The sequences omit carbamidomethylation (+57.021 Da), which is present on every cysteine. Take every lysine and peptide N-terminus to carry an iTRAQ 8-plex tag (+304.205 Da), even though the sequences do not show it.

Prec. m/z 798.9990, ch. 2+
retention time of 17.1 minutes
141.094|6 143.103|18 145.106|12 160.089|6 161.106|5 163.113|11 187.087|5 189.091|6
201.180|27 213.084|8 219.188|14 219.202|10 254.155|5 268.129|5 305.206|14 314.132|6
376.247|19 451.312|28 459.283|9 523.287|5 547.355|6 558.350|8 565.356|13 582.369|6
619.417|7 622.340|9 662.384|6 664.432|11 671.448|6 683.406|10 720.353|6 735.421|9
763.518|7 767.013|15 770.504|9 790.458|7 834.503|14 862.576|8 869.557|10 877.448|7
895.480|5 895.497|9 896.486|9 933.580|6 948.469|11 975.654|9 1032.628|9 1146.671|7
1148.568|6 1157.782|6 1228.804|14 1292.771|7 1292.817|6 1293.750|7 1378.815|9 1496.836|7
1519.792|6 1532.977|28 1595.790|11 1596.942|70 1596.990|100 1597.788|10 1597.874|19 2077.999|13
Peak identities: 451.312 = y1+ +K, 565.356 = y2+ +N, 664.432 = y3+ +V, 862.576 = y5+ +VV, 975.654 = y6+ +I, 376.247 = b1+ +A, 523.287 = b2+ +M(+15.99), 834.503 = b5+ +VIV, 933.580 = b6+ +V, 1032.628 = b7+ +V, 1146.671 = b8+ +N, 459.283 = b2-CH4SO+, 558.350 = b3-CH4SO+, 770.504 = b5-CH4SO+, 1596.990 = precursor+
Peptide candidates: {"AM(+15.99)VIVVVNK": "99%"}
Precursor error: -3.7 ppm
Intensity explained: 33%
Cleavages seen: 8 of 8

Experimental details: Sample species: Arachis hypogaea. Experimental condition: run type: fraction series; material: shell; extract: high-pH reversed-phase peptide fraction; itraq channels: mixed treatment conditions. Digestion protease: trypsin. Mass spectrometer: TripleTOF 5600.